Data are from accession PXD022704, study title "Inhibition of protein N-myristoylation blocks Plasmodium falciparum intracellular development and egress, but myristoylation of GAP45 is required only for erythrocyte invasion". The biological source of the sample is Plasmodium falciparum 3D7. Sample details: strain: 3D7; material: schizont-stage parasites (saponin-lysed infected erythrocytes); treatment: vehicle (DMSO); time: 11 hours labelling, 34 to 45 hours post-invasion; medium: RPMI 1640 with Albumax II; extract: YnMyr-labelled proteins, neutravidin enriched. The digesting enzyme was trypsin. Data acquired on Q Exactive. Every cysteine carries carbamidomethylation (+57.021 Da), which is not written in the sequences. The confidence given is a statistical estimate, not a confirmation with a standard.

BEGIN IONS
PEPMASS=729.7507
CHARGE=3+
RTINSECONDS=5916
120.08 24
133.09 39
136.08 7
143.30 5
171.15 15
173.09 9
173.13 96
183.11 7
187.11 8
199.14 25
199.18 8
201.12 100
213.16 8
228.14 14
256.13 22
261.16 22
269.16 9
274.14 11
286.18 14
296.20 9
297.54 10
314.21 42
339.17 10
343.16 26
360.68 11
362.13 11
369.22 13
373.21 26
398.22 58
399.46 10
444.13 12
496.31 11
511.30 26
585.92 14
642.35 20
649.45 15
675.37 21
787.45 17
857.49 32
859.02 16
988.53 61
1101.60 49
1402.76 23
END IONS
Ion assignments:
136.08 imm(Y)
171.15 int. VV-CO
173.13 a2
183.11 b2-H2O
187.11 int. SV
199.14 int. VV
201.12 b2
213.16 int. VI
228.14 int. LN
256.13 int. SSV-H2O
261.16 y2
274.14 int. SSV
286.18 int. SVV
314.21 int. VIT
373.21 int. SSVV
398.22 y3
511.30 y4
787.45 y6
988.53 y8
1101.60 y9
1402.76 y12
Best candidate: LSSSVVVITSLLNSLYLHNK
Est. probability: 0.90
Modifications: none; Formula: C99H167N25O30; Calculated mass: 2186.2311 Da; Bonds covered: 8 of 19; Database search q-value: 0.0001; From protein: TMEM205-like domain-containing protein (PF3D7_1237700, Q8I546); Position in protein: 132-151; Precursor neutral mass: 2186.230 Da; Order taken from the database: L1-S2, S3-I8, T9-L11, N13-S14, L15-Y16, N19-K20